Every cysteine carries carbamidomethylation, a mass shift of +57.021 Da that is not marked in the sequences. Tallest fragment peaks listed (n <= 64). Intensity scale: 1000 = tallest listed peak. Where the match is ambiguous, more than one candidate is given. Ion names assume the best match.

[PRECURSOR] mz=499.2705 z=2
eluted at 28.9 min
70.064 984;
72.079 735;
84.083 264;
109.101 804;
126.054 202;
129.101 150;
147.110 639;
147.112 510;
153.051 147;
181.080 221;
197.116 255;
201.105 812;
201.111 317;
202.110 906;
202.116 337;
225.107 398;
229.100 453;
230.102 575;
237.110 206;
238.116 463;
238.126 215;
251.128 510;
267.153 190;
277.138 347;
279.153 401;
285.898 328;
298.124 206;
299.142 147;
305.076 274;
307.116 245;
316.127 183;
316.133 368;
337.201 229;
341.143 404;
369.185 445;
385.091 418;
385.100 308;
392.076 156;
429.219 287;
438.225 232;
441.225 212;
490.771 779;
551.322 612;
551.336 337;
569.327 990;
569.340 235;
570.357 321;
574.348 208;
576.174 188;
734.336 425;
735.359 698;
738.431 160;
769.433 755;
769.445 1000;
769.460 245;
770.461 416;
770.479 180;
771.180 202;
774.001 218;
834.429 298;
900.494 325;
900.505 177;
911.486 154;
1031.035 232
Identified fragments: y1 +K 147.11, y5 569.33, y7 +SI 769.45, y8 +M 900.49, b2 +PM 229.10, b3 +S 316.13, b4 +I 429.22, y1-18 129.10, y5-18 551.32, b3-18 298.12, a2 201.11, imm(P) 70.06, imm(V) 72.08
Shortlist:
  PMSIPPEVK: high, 95%
Modified residues: none | Molecular formula: C45H76N10O13S | Calculated monoisotopic mass: 996.5314 Da | Precursor error: -5.0 ppm | Intensity explained: 30% | Bond coverage: 5 of 8 | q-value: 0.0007 | Neutral mass: 996.526 Da

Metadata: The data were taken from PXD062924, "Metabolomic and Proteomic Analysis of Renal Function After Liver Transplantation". Species sampled: Homo sapiens. Conditions of this sample: run type: pooled QC; method: iterative MS/MS, 8 µl injection, HSA/immunoglobulin depleted. The protease here was trypsin. Dissociation method: CID.